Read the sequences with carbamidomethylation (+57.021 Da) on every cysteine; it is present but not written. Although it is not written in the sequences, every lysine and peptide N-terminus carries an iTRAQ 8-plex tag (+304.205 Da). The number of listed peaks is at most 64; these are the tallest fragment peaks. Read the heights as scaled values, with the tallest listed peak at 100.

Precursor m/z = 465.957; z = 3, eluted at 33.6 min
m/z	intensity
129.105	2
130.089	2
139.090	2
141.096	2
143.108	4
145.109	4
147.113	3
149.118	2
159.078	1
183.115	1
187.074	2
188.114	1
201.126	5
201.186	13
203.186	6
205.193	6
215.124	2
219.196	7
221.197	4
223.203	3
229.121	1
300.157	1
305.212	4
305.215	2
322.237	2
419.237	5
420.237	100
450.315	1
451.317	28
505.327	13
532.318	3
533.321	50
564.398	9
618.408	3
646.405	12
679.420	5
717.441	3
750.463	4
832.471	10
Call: DLIADLK - 99%
Modifications: only the fixed ones | Matched intensity: 73% | Bonds covered: 6 of 6 | From protein: Annexin (ANXA6, A0ABI7Y8N5) | Residues: 136-142 | Taxon: Felis catus
Peak assignments:
305.21,intact tag
420.24,b1
451.32,y1
505.33,a2
533.32,b2
564.40,y2
618.41,a3
646.41,b3
679.42,y3
717.44,b4
750.46,y4
832.47,b5

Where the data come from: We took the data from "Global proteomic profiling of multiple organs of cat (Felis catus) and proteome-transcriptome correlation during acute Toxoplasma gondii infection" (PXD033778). The sample comes from Felis catus. Conditions of this sample: time: 7 days post-infection. Protein cleavage by trypsin. Data were collected on TripleTOF 5600.